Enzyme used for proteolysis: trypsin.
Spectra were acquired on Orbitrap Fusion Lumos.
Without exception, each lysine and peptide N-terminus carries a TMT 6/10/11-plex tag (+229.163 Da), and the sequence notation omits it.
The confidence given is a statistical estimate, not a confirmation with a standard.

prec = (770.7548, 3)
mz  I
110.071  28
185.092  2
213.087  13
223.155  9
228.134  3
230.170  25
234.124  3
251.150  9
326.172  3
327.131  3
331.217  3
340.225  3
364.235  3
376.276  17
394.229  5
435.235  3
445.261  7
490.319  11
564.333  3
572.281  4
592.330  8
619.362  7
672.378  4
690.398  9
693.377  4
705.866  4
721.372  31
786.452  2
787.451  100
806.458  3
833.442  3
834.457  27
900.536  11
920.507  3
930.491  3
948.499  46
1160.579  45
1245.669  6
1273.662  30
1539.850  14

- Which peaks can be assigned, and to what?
  376.28 y1, 490.32 y2, 619.36 y3, 690.40 y4, 787.45 y5, 394.23 y5++, 900.54 y6, 331.22 b1, 445.26 b2, 592.33 b3, 721.37 b4, 834.46 b5, 948.50 b6, 1160.58 b8, 1273.66 b9, 705.87 b10++, 930.49 b6-H2O, 564.33 a3, 693.38 a4, 806.46 a5, 920.51 a6, 1245.67 a9, 185.09 PD-CO internal, 213.09 PD internal, 223.16 LH-CO internal, 228.13 LN internal, 251.15 LH internal, 326.17 PDL internal, 327.13 NPD internal, 364.24 LHL internal, 110.07 imm(H), 230.17 intact tag

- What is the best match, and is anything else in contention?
  TNFELNPDLHLPAENK (prob. 99%)